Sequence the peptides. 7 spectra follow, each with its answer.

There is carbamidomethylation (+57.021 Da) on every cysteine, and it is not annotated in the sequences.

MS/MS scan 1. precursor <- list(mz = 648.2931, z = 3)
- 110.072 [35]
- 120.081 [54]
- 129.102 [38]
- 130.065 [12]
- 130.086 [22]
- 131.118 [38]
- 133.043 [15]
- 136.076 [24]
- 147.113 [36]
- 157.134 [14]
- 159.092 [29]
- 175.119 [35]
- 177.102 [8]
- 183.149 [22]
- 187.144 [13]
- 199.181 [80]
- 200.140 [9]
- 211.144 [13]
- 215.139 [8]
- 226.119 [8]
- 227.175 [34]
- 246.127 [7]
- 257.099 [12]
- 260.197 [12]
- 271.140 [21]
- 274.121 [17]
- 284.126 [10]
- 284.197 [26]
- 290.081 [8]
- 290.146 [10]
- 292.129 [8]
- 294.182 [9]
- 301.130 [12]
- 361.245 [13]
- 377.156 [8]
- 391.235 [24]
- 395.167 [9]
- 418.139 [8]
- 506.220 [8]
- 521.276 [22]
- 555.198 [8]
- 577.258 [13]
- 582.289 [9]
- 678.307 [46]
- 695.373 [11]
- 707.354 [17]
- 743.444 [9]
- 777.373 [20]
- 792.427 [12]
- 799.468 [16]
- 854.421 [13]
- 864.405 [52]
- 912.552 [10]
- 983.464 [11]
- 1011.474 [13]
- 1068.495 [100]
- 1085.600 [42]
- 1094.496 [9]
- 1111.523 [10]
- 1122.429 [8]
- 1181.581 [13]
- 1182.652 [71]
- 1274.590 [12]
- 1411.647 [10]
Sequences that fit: {"LCEQHYQEFWCTLK at M+1": "confident, 99%"}
Bond coverage: 11 of 13 | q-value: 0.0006 | Precursor neutral mass: 1941.857 Da (M+1 peak)
Ions assigned:
110.072: H immonium
120.081: F immonium
129.102: y1-H2O
130.086: y1-NH3
133.043: C(cam) immonium
136.076: Y immonium
147.113: y1
159.092: W immonium
246.127: a2
260.197: y2
274.121: b2
361.245: y3
377.156: internal EQH-H2O
395.167: internal EQH
418.139: internal CEQ
521.276: y4
555.198: internal CEQH
707.354: y5
854.421: y6
983.464: y7
1094.496: y8-NH3
1111.523: y8
1274.590: y9
1411.647: y10

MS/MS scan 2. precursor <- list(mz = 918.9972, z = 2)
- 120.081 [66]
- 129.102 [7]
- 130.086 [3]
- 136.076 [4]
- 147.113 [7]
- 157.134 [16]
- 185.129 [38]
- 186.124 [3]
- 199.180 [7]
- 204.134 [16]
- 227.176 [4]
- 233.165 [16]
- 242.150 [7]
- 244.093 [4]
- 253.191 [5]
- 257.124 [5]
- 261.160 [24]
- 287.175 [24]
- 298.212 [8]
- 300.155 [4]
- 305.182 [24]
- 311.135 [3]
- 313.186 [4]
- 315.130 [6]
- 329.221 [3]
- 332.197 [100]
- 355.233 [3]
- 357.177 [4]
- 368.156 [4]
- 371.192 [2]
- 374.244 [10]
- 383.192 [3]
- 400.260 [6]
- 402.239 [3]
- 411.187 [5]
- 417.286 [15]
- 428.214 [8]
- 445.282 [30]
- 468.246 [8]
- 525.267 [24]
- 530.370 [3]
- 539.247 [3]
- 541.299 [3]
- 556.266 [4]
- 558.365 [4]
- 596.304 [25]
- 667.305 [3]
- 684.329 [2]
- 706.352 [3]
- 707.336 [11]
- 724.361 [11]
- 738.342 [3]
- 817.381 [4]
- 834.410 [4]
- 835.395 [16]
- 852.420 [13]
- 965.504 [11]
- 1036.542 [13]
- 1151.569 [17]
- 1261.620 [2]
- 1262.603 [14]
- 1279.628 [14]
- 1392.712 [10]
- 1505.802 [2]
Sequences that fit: {"ALFLIQDAIQQAGYTGK": "confident, 99%"}
Precursor mass error: +0.9 ppm | Bond coverage: 15 of 16 | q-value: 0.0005 | Precursor neutral mass: 1835.980 Da
Ions assigned:
120.081: F immonium
129.102: y1-H2O
130.086: y1-NH3
136.076: Y immonium
147.113: y1
157.134: a2
185.129: b2
186.124: y2-H2O
199.180: internal LI-CO
204.134: y2
227.176: internal LI
233.165: internal LF-CO
242.150: internal IQ
244.093: internal QD
257.124: internal QQ
261.160: internal LF
287.175: y3-H2O
300.155: internal DAI
305.182: y3
313.186: internal AIQ
315.130: internal QDA
332.197: b3
355.233: internal LIQ
357.177: internal IQD
374.244: internal LFL
417.286: a4
428.214: internal IQDA
445.282: b4
468.246: y4
525.267: y5
530.370: a5
558.365: b5
596.304: y6
706.352: y7-H2O
707.336: y7-NH3
724.361: y7
834.410: y8-H2O
835.395: y8-NH3
852.420: y8
965.504: y9
1036.542: y10
1151.569: y11
1261.620: y12-H2O
1262.603: y12-NH3
1279.628: y12
1392.712: y13
1505.802: y14

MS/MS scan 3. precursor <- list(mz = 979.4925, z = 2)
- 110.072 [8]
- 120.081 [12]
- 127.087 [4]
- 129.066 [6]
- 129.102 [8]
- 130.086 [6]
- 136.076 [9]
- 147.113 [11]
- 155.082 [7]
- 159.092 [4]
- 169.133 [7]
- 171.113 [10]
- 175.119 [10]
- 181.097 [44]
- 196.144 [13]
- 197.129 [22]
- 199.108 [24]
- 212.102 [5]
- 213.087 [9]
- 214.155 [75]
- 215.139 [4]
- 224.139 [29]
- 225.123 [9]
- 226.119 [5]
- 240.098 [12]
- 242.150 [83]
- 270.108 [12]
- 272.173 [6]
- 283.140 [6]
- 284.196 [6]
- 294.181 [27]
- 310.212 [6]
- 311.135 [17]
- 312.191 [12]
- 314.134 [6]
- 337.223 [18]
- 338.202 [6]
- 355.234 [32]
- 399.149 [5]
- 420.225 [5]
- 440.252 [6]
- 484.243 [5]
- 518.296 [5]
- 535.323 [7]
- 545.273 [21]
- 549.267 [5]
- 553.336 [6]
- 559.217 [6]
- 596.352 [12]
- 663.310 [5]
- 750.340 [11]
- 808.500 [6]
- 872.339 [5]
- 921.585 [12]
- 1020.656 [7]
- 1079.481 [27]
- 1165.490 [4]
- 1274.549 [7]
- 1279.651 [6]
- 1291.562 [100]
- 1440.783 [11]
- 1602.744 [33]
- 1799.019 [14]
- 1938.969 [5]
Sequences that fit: {"QIIPTIPDTPMSNESWK at M+1": "confident, 99%"}
Bond coverage: 10 of 16 | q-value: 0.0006 | Precursor neutral mass: 1956.970 Da (M+1 peak)
Ions assigned:
129.102: y1-H2O
130.086: y1-NH3
147.113: y1
159.092: W immonium
171.113: internal PT-CO
181.097: internal PT-H2O
197.129: internal TI-H2O
199.108: internal PT
213.087: internal PD
214.155: a2
215.139: internal TI
224.139: b2-H2O
225.123: b2-NH3
242.150: b2
294.181: internal IPT-H2O
312.191: internal IPT
314.134: internal PDT
337.223: b3-H2O
355.234: b3
420.225: y3
535.323: b5-H2O
549.267: y4
553.336: b5
559.217: internal PMSNE
663.310: y5
750.340: y6
1079.481: y9
1291.562: y11
1602.744: y14

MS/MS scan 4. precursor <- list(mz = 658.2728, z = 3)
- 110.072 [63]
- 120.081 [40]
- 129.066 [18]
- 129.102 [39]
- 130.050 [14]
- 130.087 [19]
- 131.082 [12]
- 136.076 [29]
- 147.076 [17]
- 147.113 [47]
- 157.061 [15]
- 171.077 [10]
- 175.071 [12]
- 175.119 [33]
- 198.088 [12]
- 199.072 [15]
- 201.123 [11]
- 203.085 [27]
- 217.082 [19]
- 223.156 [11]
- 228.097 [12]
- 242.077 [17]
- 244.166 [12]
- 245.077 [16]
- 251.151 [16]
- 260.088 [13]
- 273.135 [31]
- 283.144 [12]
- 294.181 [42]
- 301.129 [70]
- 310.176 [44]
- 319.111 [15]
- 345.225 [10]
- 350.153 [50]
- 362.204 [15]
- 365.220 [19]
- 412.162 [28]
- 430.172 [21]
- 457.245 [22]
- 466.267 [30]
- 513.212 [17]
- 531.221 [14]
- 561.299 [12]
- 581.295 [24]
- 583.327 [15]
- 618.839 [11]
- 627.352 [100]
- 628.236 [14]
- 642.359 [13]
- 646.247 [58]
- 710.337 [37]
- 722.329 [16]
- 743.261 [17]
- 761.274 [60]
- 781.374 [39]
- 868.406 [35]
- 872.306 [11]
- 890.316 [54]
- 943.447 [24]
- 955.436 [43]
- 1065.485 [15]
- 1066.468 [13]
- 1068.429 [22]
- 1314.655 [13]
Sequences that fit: {"HYETDN(deam)EQSSAEDTAFK": "confident, 99%"}
Precursor mass error: -0.2 ppm | Bond coverage: 15 of 16 | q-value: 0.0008 | Precursor neutral mass: 1971.797 Da
Ions assigned:
110.072: H immonium
120.081: F immonium
129.102: y1-H2O
130.087: y1-NH3
136.076: Y immonium
147.076: internal SS-CO
147.113: y1
157.061: internal SS-H2O
175.071: internal SS
199.072: internal TD-H2O
217.082: internal TD
245.077: internal N(deam)E
273.135: a2
294.181: y2
301.129: b2
365.220: y3
412.162: b3-H2O
430.172: b3
466.267: y4
513.212: b4-H2O
531.221: b4
581.295: y5
628.236: b5-H2O
646.247: b5
710.337: y6
743.261: b6-H2O
761.274: b6
781.374: y7
868.406: y8
872.306: b7-H2O
890.316: b7
955.436: y9
1065.485: y10-H2O
1066.468: y10-NH3

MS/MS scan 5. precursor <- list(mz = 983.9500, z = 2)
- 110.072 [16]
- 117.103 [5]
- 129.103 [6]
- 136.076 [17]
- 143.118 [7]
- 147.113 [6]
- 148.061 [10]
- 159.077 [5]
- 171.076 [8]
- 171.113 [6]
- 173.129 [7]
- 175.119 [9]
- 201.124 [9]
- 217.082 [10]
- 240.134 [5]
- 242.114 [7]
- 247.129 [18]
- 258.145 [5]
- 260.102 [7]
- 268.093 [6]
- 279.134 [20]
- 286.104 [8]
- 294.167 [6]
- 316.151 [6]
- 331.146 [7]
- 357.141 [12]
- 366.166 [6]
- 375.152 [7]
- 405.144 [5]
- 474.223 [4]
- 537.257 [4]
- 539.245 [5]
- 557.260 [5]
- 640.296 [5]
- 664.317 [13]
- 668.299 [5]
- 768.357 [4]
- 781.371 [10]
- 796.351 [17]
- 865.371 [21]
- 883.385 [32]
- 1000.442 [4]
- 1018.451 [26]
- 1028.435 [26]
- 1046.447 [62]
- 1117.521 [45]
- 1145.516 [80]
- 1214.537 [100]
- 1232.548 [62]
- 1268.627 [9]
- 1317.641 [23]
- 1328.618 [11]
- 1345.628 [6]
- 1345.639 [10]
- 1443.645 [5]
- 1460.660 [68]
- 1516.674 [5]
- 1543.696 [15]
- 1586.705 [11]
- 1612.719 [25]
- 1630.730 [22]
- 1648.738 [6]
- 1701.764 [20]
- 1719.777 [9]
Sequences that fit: {"HRENMGASYVSIDTSAVE at M+1": "confident, 99%"}
Bond coverage: 14 of 17 | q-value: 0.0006 | Precursor neutral mass: 1965.885 Da (M+1 peak)
Ions assigned:
110.072: H immonium
136.076: Y immonium
143.118: internal AV-CO
148.061: y1
159.077: internal AS
171.113: internal AV
173.129: internal SI-CO
201.124: internal SI
217.082: internal DT
240.134: internal SAV-H2O
247.129: y2
258.145: internal SAV
294.167: b2
316.151: internal SID
375.152: internal DTSA
537.257: b4
640.296: a5
664.317: b12-H2O++
668.299: b5
768.357: a7
796.351: b7
865.371: b8-H2O
883.385: b8
1018.451: a9
1028.435: b9-H2O
1046.447: b9
1117.521: a10
1145.516: b10
1214.537: b11-H2O
1232.548: b11
1317.641: a12
1328.618: b12-NH3
1345.628: b12
1443.645: b13-NH3
1460.660: b13
1543.696: y15
1630.730: b15-H2O
1648.738: b15
1701.764: b16-H2O
1719.777: b16

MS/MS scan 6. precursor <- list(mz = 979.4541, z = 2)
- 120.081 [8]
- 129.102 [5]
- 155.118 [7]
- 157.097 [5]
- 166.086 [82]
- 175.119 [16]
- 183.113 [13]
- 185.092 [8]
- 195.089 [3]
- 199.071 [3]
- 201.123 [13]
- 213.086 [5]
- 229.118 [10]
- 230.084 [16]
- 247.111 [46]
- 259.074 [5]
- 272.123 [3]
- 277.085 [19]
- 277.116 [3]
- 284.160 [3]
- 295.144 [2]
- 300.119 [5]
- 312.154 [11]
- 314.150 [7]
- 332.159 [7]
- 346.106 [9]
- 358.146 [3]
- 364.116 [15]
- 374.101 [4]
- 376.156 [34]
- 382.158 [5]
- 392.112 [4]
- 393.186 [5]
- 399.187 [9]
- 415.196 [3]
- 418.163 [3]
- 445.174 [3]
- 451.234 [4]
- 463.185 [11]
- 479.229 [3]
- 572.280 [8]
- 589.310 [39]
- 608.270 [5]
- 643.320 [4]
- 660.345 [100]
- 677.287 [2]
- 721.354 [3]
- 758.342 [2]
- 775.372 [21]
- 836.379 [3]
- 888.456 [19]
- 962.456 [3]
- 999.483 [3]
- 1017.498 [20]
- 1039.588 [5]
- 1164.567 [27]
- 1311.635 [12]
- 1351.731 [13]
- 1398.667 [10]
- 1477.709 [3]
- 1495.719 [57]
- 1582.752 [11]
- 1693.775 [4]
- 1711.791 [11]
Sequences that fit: {"VM(ox)ESPSFFELDAPVW(diox)R": "fairly confident, 90%"}
Precursor mass error: +0.5 ppm | Bond coverage: 13 of 15 | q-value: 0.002 | Precursor neutral mass: 1956.894 Da
Ions assigned:
120.081: F immonium
157.097: internal SP-CO
175.119: y1
183.113: b2-CH4SO
185.092: internal SP
201.123: internal LD-CO
229.118: internal LD
247.111: b2
259.074: internal M(ox)E-H2O
272.123: internal SPS
277.085: internal M(ox)E
277.116: internal FE
295.144: internal FF
312.154: b3-CH4SO
314.150: internal PSF-H2O
332.159: internal PSF
346.106: internal M(ox)ES-H2O
358.146: b3-H2O
364.116: internal M(ox)ES
376.156: b3
393.186: y2
399.187: b4-CH4SO
415.196: internal PVW(diox)
445.174: b4-H2O
463.185: b4
479.229: internal PSFF
572.280: y4-NH3
589.310: y4
608.270: internal PSFFE
643.320: y5-NH3
660.345: y5
721.354: internal PSFFEL
758.342: y6-NH3
775.372: y6
888.456: y7
999.483: y8-H2O
1017.498: y8
1164.567: y9
1311.635: y10
1398.667: y11
1477.709: y12-H2O
1495.719: y12
1582.752: y13
1693.775: y14-H2O
1711.791: y14

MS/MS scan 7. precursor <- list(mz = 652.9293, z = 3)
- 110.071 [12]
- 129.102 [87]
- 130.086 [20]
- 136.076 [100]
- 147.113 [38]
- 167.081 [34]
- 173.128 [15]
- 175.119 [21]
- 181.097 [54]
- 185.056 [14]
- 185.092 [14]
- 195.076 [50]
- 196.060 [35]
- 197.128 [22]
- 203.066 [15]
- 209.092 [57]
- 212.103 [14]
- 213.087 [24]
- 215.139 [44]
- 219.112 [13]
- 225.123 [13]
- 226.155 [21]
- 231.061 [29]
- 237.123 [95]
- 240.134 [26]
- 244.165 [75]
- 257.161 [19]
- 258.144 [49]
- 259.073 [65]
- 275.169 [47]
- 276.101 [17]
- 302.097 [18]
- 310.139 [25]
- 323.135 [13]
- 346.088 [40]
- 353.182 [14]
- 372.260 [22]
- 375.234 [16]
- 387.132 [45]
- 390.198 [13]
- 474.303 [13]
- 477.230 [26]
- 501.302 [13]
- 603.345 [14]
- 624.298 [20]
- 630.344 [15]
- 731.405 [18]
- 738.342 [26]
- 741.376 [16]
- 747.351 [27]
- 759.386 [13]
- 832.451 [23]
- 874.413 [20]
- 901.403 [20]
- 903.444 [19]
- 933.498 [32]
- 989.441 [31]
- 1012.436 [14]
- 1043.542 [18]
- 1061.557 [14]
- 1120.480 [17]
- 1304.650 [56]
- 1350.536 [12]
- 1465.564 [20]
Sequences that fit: {"EPTYDDDMDDEEEKPK at M+1": "confident, 99%"}
Bond coverage: 11 of 15 | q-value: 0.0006 | Precursor neutral mass: 1955.766 Da (M+1 peak)
Ions assigned:
129.102: y1-H2O
130.086: y1-NH3
136.076: Y immonium
147.113: y1
209.092: b2-H2O
226.155: y2-H2O
244.165: y2
310.139: b3-H2O
346.088: internal DDD
372.260: y3
501.302: y4
630.344: y5
741.376: y6-H2O
759.386: y6
874.413: y7
989.441: y8
1120.480: y9
1350.536: y11
1465.564: y12

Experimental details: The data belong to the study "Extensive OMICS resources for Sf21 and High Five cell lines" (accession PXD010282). The study's record names Spodoptera frugiperda and Trichoplusia ni. Proteins were digested with trypsin. Peaks come from MaxQuant's processed lists, in which most multiply charged fragments are given as 1+.